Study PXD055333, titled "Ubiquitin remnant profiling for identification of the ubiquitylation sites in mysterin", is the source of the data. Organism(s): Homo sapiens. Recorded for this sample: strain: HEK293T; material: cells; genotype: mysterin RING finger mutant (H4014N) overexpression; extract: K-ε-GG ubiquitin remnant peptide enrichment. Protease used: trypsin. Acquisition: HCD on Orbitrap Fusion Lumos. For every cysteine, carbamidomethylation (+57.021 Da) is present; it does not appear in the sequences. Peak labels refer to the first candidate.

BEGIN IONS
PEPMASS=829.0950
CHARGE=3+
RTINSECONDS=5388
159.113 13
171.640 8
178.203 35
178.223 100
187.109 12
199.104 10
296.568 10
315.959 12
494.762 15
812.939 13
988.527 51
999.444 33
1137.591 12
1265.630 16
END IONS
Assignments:
988.53: y9
494.76: y9++
1265.63: y11
187.11: b2
159.11: a2
Peptide: SVTYDLSK[GG]LVNYPGFNISTPR
Confidence: 60%
Alternative assignments: none
Observed mass: 2484.263 Da